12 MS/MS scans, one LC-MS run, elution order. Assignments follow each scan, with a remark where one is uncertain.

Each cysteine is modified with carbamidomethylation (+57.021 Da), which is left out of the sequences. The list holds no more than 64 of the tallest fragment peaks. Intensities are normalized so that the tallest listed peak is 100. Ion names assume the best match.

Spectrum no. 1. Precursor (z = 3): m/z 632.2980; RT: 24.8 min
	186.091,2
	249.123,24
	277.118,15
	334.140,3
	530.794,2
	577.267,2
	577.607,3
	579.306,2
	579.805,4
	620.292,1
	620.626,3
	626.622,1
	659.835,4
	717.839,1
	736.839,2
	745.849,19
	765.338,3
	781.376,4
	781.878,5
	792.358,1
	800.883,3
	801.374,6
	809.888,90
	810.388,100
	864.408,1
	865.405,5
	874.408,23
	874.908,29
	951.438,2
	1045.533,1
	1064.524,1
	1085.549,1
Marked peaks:
- y14++ isotope, 810.388
- y14++, 809.888
- y15++ isotope, 874.908
- a2, 249.123
- y15++, 874.408
- b2, 277.118
- y15-H2O++, 865.405
- y13++ isotope, 781.878
- y10++, 659.835
- y13++, 781.376
- y14-H2O++, 800.883
- b3, 334.140
- y8++, 530.794
- parent-NH3+++, 626.622
Proposed sequence: FEGAGDEEMRRPLMEK
Confidence: fairly confident
Modifications: none | Chemical formula: C79H127N23O27S2 | Calculated mass: 1893.8713 Da | Bonds covered: 5 of 15 | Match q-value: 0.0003 | From protein: Cytochrome bc1 complex Rieske iron-sulfur subunit (aioB, A0A0D8FXA0)

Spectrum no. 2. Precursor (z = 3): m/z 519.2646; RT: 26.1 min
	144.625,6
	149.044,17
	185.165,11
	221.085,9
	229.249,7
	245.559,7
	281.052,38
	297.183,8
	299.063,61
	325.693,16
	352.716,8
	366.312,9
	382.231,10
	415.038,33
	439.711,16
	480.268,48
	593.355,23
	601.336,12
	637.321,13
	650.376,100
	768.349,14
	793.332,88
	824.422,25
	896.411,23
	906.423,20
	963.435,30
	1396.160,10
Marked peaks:
- y6, 650.376
- b7, 793.332
- y4, 480.268
- b9, 963.435
- y5, 593.355
- b8, 906.423
- y6++, 325.693
- y7++, 382.231
- y5++, 297.183
Proposed sequence: FDRDMAGLGLARPH
Confidence: fairly confident
Modifications: none | Chemical formula: C67H106N22O19S | Calculated mass: 1554.7725 Da | Bonds covered: 4 of 13 | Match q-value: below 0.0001 | From protein: L-cysteine:1D-myo-inositol 2-amino-2-deoxy-alpha-D-glucopyranoside ligase (mshC, A0A0D8FY50)

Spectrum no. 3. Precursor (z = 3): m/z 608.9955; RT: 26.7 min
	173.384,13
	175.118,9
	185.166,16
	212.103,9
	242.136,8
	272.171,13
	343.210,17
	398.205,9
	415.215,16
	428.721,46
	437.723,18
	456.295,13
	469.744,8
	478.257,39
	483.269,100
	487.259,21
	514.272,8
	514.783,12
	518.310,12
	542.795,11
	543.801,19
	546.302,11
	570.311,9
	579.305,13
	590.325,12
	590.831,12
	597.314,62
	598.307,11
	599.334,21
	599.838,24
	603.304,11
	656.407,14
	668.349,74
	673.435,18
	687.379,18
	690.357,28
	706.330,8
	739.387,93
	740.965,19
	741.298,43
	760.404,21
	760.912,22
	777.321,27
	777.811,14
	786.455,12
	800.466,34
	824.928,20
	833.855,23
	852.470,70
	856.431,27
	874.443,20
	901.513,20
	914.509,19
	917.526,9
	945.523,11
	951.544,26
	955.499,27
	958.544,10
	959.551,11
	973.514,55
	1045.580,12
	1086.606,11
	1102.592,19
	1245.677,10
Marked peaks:
- y4, 483.269
- y7, 739.387
- y6, 668.349
- y8, 852.470
- y5, 597.314
- b9, 973.514
- b8-H2O++, 428.721
- b9-H2O++, 478.257
- b6, 690.357
- b8-H2O, 856.431
- b9-H2O, 955.499
- y9, 951.544
- b15-NH3++ isotope, 760.912
- b9++, 487.259
- b15-NH3++, 760.404
- b8, 874.443
- b10++, 543.801
- b8++, 437.723
- b10, 1086.606
- a9, 945.523
- int(PN), 212.103
- b11-H2O++, 570.311
- int(NPSV), 398.205
- y1, 175.118
- y4++, 242.136
Proposed sequence: VEHLPNPSVIAANPPNR
Confidence: confident
Modifications: none | Chemical formula: C80H129N25O24 | Calculated mass: 1823.9642 Da | Bonds covered: 8 of 16 | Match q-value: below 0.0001 | From protein: NAD-specific glutamate dehydrogenase (gdhB, A0A0D8FYP6)

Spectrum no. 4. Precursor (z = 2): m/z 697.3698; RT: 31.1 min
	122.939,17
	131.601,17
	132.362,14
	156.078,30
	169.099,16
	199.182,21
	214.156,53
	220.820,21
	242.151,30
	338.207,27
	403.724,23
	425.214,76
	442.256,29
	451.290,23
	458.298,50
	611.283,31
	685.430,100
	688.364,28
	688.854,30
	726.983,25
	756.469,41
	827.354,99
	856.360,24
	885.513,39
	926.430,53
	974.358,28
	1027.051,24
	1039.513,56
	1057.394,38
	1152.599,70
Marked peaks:
- y8, 827.354
- y4, 425.214
- y11, 1152.599
- y10, 1039.513
- a2, 214.156
- y9, 926.430
- y6, 611.283
- y1, 156.078
- b2, 242.151
- parent-NH3++, 688.854
- parent-H2O++, 688.364
- b3-NH3, 338.207
- b4-NH3, 451.290
Proposed sequence: QILLVTDGEPTAH
Confidence: confident
Modifications: none | Chemical formula: C61H100N16O21 | Calculated mass: 1392.7249 Da | Bonds covered: 7 of 12 | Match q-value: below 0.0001 | From protein: VWFA domain-containing protein (FEAC_18880, A0A0D8FTX2)

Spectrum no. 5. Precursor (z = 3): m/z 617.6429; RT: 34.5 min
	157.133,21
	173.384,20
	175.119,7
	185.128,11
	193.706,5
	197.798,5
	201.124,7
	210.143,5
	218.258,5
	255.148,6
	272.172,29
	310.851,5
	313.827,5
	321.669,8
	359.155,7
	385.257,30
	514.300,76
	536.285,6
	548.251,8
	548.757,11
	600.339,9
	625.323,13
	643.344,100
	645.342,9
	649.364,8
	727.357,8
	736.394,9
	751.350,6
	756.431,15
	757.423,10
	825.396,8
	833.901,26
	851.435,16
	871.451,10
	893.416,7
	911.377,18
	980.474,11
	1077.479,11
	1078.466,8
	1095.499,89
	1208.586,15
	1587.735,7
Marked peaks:
- y5, 643.344
- b10, 1095.499
- y4, 514.300
- y3, 385.257
- y2, 272.172
- y14++, 833.901
- a2, 157.133
- b8, 851.435
- b11, 1208.586
- y6, 756.431
- b10++ isotope, 548.757
- b9, 980.474
- b10-H2O, 1077.479
- b2, 185.128
- y7, 871.451
- b7, 736.394
- b10++, 548.251
- y14-NH3++, 825.396
- b6, 649.364
- int(LS), 201.124
- y1, 175.119
- b5, 536.285
- y2-NH3, 255.148
Proposed sequence: ALVDHLSDEDLQ[+0.9840]Q[+0.9840]LPR
Confidence: confident
Modifications: deamidation on Q12 and deamidation on Q13 | Chemical formula: C79H127N21O30 | Calculated mass: 1849.9058 Da | Bonds covered: 12 of 15 | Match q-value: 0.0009 | From protein: Pyruvate dehydrogenase E1 component (aceE, A0A0D8FY29)

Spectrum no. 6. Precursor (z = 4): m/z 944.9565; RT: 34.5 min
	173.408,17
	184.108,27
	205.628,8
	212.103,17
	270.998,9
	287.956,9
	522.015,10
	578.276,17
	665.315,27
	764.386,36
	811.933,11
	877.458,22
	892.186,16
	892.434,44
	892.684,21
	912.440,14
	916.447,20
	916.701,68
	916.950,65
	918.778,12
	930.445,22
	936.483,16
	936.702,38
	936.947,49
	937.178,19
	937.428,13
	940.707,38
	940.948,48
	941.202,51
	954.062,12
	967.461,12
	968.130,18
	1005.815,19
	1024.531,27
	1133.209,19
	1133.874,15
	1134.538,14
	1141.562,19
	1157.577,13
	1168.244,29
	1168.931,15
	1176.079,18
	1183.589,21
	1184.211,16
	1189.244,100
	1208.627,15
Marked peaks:
- y35+++, 1189.244
- y36++++ isotope, 916.701
- y36++++ 2nd isotope, 916.950
- b19-NH3++, 940.948
- y35++++ isotope, 892.434
- parent-NH3++++, 940.707
- y8, 764.386
- y7, 665.315
- y10, 1024.531
- a2, 184.108
- y9, 877.458
- y35++++ 2nd isotope, 892.684
- y36++++, 916.447
- y33+++, 1133.209
- y23++, 1176.079
- b2, 212.103
- y6, 578.276
- y35++++, 892.186
- b12, 1208.627
- b28+++, 967.461
Proposed sequence: NPPAGSYHLGTIAM[+15.9949]ANTGKPHSN[+0.9840]GSQFFIVSGTSGEK
Confidence: tentative
Lower-ranked matches: NPPAGSYHLGTIAM[+15.9949]ANTGKPHSNGSQ[+0.9840]FFIVSGTSGEK (doubtful); NPPAGSYHLGTIAM[+15.9949]AN[+0.9840]TGKPHSNGSQFFIVSGTSGEK (doubtful)
From protein: Peptidyl-prolyl cis-trans isomerase (cypB, A0A0D8FTG1)

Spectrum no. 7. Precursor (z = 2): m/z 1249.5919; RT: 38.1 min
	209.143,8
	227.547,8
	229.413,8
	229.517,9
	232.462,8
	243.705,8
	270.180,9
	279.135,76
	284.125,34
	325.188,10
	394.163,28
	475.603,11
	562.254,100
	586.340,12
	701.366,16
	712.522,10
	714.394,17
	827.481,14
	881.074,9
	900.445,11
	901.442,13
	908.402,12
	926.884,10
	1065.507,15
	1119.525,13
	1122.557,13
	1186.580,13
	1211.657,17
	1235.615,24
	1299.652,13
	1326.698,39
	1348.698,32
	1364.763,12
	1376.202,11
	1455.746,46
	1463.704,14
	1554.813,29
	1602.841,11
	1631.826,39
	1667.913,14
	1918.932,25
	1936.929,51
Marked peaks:
- y5, 562.254
- y2, 279.135
- b20, 1936.929
- int(PAD), 284.125
- b14, 1348.698
- y3, 394.163
- b20-H2O, 1918.932
- b13, 1235.615
- b7, 701.366
- b11, 1065.507
Proposed sequence: KAIMDAASGGYGLIDGTDTVPADPY
Confidence: fairly confident
Modifications: none | Chemical formula: C109H168N26O39S | Calculated mass: 2497.1683 Da | Bonds covered: 7 of 24 | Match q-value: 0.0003 | From protein: Heme-binding protein A (hbpA, A0A0D8FTQ9)

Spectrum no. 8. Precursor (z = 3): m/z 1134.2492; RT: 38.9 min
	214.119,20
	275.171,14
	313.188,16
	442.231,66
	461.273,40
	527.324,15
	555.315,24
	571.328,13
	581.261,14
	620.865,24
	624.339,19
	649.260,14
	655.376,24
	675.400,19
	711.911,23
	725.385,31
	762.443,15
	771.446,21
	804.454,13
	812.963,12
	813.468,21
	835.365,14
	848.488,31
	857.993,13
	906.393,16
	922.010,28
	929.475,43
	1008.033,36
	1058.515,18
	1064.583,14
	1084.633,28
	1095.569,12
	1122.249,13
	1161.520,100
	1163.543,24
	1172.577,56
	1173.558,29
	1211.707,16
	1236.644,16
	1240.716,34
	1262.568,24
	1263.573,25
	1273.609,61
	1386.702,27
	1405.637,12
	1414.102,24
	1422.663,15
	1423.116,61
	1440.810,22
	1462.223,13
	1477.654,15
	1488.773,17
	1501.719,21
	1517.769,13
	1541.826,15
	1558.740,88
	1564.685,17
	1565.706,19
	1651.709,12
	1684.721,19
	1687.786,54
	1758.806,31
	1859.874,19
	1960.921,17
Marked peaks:
- y14, 1558.740
- y11, 1273.609
- y15, 1687.786
- y8, 929.475
- y4, 461.273
- b21++, 1008.033
- b13, 1240.716
- y16, 1758.806
- y6, 725.385
- b18-H2O++, 848.488
- b19++, 922.010
- b11, 1084.633
- y12, 1386.702
- b13++, 620.865
- b14-H2O++, 655.376
- b15-H2O++, 711.911
- y13, 1501.719
- b17-H2O++ isotope, 813.468
- b16++, 771.446
- int(NV), 214.119
- y17, 1859.874
- y5, 624.339
- b7, 675.400
- y9, 1058.515
- y18, 1960.921
- int(NVV), 313.188
- b25++, 1236.644
- b16-H2O++, 762.443
- y2, 275.171
- b22++, 1064.583
- b12++, 571.328
- b29-NH3++, 1462.223
- b17-H2O++, 812.963
Proposed sequence: GPAPRPVPNVVGVSLTTAEGDLTNQ[+0.9840]GFTYSVQK
Confidence: fairly confident
Modifications: deamidation on Q25 | Chemical formula: C150H238N40O50 | Calculated mass: 3399.7310 Da | Bonds covered: 18 of 32 | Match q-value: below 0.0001 | From protein: non-specific serine/threonine protein kinase (spk1, A0A0D8FWM5)

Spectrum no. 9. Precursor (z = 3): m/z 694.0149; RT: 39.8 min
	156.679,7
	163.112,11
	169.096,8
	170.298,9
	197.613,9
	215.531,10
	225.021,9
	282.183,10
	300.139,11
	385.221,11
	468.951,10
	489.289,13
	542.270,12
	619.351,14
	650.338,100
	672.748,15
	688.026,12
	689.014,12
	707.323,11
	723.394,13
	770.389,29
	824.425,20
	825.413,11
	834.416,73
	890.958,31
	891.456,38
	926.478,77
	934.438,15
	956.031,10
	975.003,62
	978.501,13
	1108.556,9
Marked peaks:
- y17+++, 650.338
- y16++, 926.478
- y14++, 834.416
- y17++, 975.003
- y15++ isotope, 891.456
- y15++, 890.958
- y13++, 770.389
- y6, 723.394
- y9++, 542.270
- y14-H2O++, 825.413
- b3, 300.139
- int(PAI), 282.183
- int(PA), 169.096
Proposed sequence: MPAIQDLVQ[+0.9840]QMTGKEPHR
Confidence: leaning
Lower-ranked matches: MPAIQDLVQQ[+0.9840]MTGKEPHR (doubtful)

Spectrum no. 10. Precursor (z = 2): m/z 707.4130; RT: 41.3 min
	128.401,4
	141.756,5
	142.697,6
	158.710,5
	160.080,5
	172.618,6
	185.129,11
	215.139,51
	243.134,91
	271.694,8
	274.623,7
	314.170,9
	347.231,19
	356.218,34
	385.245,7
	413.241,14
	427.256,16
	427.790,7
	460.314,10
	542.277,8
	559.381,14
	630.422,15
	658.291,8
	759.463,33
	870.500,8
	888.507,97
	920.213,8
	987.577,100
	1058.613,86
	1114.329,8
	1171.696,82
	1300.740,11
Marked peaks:
- y9, 987.577
- y8, 888.507
- b2, 243.134
- y10, 1058.613
- y11, 1171.696
- a2, 215.139
- b3, 356.218
- y7, 759.463
- y3, 347.231
- b4, 427.256
- y6, 630.422
- int(ELAV), 413.241
- y5, 559.381
- int(LA), 185.129
- y12, 1300.740
- y4, 460.314
- int(ELA), 314.170
- y8-H2O, 870.500
Proposed sequence: IELAVEEAVLSLK
Confidence: confident
Modifications: none | Chemical formula: C64H112N14O21 | Calculated mass: 1412.8126 Da | Bonds covered: 10 of 12 | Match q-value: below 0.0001 | From protein: Chaperonin GroEL (groL2, A0A0D8FWT3)

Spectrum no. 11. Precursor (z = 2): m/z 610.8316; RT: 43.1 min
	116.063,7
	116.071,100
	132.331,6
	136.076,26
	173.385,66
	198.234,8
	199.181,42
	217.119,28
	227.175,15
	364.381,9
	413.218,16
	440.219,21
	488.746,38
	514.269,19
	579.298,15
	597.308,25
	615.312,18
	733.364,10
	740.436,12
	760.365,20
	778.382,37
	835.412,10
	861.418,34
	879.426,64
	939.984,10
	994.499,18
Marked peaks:
- y1, 116.071
- y8-H2O, 879.426
- a2, 199.181
- y2, 217.119
- imm. Y, 136.076
- int(PPFAT), 514.269
- y9, 994.499
- int(PPFATT), 615.312
- int(PPFA), 413.218
- b2, 227.175
- b7, 740.436
Proposed sequence: LLPPFATTYTP
Confidence: leaning

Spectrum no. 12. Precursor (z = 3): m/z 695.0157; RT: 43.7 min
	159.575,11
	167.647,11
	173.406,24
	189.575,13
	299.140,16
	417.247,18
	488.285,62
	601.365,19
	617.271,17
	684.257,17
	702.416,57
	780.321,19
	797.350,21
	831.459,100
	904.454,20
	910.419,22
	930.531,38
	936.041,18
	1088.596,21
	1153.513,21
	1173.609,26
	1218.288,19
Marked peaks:
- y7, 831.459
- y4, 488.285
- y6, 702.416
- y8, 930.531
- y10, 1173.609
- b8, 910.419
- b7, 797.350
- b10, 1153.513
- b7-NH3, 780.321
- y5, 601.365
- y3, 417.247
- b6, 684.257
- a2, 299.140
Proposed sequence: YYGGN[+0.9840]QIIDQVETLAIER
Confidence: tentative
Lower-ranked matches: YYGGNQ[+0.9840]IIDQVETLAIER (doubtful)
From protein: Serine hydroxymethyltransferase (glyA, A0A0D8FYN4)

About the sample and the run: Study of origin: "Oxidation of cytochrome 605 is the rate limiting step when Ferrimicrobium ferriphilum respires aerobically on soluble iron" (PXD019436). In terms of species, the sample is from Ferrimicrobium acidiphilum DSM 19497. The sample: strain: DSM 19497; material: cells. The digestion used trypsin. The mass spectrometer used was Orbitrap Fusion, with HCD as the fragmentation method.